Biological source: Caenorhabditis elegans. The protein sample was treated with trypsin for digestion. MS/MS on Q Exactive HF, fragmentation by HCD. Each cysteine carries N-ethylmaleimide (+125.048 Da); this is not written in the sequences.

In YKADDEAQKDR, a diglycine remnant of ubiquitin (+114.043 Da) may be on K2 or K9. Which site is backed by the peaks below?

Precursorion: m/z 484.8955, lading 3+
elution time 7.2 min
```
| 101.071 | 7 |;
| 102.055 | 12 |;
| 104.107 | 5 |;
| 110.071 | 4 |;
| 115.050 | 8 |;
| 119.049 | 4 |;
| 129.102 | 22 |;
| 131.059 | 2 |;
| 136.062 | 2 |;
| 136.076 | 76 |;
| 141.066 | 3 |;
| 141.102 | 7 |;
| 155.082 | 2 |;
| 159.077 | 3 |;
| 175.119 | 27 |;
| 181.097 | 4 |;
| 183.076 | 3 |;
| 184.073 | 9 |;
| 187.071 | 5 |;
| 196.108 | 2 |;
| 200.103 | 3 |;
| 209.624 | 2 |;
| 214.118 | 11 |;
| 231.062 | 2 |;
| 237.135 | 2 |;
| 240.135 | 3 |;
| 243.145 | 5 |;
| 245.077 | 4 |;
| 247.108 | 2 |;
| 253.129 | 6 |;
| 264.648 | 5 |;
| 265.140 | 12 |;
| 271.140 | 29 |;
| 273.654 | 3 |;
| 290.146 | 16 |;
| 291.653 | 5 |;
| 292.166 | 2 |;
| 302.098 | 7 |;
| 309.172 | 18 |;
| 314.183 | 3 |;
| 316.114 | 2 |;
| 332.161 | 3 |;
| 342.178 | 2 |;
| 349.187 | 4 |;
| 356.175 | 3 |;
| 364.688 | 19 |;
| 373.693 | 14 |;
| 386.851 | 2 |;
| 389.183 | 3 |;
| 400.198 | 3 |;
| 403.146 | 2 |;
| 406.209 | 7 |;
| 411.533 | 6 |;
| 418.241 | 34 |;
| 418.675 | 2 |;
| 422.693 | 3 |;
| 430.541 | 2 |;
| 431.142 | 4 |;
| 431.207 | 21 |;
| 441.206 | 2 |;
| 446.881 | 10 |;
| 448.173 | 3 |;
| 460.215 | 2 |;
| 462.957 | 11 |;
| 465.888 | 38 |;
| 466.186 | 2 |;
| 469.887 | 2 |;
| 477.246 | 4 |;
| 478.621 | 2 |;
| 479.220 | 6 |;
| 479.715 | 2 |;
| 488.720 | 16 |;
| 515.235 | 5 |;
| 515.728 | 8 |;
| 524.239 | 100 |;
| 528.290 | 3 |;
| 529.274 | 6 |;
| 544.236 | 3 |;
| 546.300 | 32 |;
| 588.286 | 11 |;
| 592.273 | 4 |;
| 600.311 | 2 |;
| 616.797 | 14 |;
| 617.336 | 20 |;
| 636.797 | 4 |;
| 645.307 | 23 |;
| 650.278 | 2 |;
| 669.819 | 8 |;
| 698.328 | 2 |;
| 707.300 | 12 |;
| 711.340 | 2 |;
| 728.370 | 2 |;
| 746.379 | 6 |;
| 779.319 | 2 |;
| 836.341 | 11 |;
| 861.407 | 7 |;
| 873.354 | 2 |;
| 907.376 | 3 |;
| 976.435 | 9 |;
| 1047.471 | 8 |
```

The ions y3 at 418.241, y9++ at 524.239 and y4 at 546.300 fit K2 and not K9. The site is K2, that is, YK[GG]ADDEAQKDR.

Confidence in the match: 0.99
Fragment assignments:
| m/z | ion |
|---|---|
| 175.119 | y1 |
| 290.146 | y2 |
| 418.241 | y3 |
| 209.624 | y3++ |
| 546.300 | y4 |
| 273.654 | y4++ |
| 617.336 | y5 |
| 309.172 | y5++ |
| 746.379 | y6 |
| 373.693 | y6++ |
| 861.407 | y7 |
| 431.207 | y7++ |
| 976.435 | y8 |
| 488.720 | y8++ |
| 1047.471 | y9 |
| 524.239 | y9++ |
| 645.307 | y10++ |
| 430.541 | y10+++ |
| 406.209 | b2 |
| 477.246 | b3 |
| 592.273 | b4 |
| 707.300 | b5 |
| 836.341 | b6 |
| 418.675 | b6++ |
| 907.376 | b7 |
| 528.290 | y4-H2O |
| 529.274 | y4-NH3 |
| 264.648 | y4-H2O++ |
| 265.140 | y4-NH3++ |
| 600.311 | y5-NH3 |
| 728.370 | y6-H2O |
| 364.688 | y6-H2O++ |
| 422.693 | y7-NH3++ |
| 479.715 | y8-H2O++ |
| 515.235 | y9-H2O++ |
| 515.728 | y9-NH3++ |
| 636.797 | y10-NH3++ |
| 389.183 | b2-NH3 |
| 460.215 | b3-NH3 |
| 479.220 | precursor-NH3+++ |
| 159.077 | int(AD-CO) |
| 187.071 | int(AD) |
| 200.103 | int(AQ) |
| 231.062 | int(DD) |
| 245.077 | int(DE) |
| 302.098 | int(ADD) |
| 314.183 | int(K[GG]A) |
| 316.114 | int(DEA) |
| 431.142 | int(ADDE) |
| 544.236 | int(K[GG]ADD) |
| 101.071 | Imm-Q |
| 102.055 | Imm-E |
| 136.076 | Imm-Y |